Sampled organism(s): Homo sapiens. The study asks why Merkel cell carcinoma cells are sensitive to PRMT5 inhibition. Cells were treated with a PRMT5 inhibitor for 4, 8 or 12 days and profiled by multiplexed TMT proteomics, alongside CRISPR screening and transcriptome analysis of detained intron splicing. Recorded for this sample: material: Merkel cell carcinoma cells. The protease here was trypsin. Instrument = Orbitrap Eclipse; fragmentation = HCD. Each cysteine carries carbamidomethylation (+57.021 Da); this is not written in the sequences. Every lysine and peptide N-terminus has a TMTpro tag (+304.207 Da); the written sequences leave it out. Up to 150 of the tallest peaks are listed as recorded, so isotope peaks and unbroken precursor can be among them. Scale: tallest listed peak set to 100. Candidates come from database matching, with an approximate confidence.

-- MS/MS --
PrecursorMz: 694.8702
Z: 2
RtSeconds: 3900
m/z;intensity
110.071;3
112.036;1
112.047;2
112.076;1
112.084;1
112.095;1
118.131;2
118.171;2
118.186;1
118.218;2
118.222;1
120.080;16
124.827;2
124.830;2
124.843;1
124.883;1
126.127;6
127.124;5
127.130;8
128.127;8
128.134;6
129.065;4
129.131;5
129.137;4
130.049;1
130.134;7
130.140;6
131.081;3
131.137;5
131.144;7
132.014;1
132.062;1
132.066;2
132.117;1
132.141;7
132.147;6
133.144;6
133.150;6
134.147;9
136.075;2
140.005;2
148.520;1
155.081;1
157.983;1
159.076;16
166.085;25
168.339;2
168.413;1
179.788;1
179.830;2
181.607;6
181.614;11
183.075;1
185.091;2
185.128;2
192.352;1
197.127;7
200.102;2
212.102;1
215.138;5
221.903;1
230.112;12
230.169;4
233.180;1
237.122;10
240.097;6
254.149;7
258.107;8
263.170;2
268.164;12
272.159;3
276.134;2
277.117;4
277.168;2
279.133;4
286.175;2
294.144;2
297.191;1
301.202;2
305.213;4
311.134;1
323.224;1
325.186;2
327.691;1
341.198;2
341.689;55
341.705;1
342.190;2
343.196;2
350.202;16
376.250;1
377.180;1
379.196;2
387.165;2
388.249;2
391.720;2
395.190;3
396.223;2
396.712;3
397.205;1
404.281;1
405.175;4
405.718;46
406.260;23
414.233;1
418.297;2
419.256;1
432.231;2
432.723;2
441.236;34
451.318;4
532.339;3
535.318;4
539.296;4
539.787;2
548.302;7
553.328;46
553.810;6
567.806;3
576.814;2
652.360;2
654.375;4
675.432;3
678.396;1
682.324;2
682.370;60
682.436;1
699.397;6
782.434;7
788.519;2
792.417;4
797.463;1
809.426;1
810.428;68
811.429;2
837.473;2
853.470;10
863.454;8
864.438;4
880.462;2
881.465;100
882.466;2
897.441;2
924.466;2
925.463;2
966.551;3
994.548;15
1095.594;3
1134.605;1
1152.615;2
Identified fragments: y1 +F = 166.085, y2 +A = 237.122, y3 +G = 294.144, y4 +T = 395.190, b1 +T = 406.260, b2 +F = 553.328, b3 +E = 682.370, b4 +Q = 810.428, b5 +A = 881.465, b6 +L = 994.548, b7 +T = 1095.594, b8 +G = 1152.615, y3-H2O = 276.134, y4-H2O = 377.180, b2-H2O = 535.318, b4-H2O = 792.417, b5-H2O = 863.454, b5-NH3 = 864.438, b8-H2O = 1134.605, a3 = 654.375, a4 = 782.434, a5 = 853.470, a6 = 966.551, int GA = 129.065, int TG-CO = 131.081, int TG = 159.076, int AL = 185.128, int LT-H2O = 197.127, int QA = 200.102, int TGA-H2O = 212.102, int LT = 215.138, int TGA = 230.112, int EQ-H2O = 240.097, int LTG-H2O = 254.149, int EQ = 258.107, int ALT-H2O = 268.164, int LTG = 272.159, int FE = 277.117, int ALT = 286.175, int ALTG = 343.196, int FEQ-H2O = 387.165, int FEQ = 405.175, int QALT = 414.233, F immonium = 120.080, cleaved tag = 305.213, reporter = 126.127, reporter = 127.124, reporter = 127.130, reporter = 128.127, reporter = 128.134, reporter = 129.131, reporter = 129.137, reporter = 130.134, reporter = 130.140, reporter = 131.137, reporter = 131.144, reporter = 132.141, reporter = 132.147, reporter = 133.144, reporter = 133.150, reporter = 134.147, b4+i = 811.429, b5+i = 882.466
Peptide candidates: {"TFEQALTGAF": "high"}
Molecular formula: C58[13C]7H98N12[15N]2O19
Calculated monoisotopic mass: 1387.7308 Da
Mass error: -3.6 ppm
From protein: Transformation/transcription domain-associated protein (TRRAP, Q9Y4A5)
Protein positions: 1017-1026
Protein's organism: Homo sapiens
Measured neutral mass: 1387.726 Da
Cleavage: one end was not made by the enzyme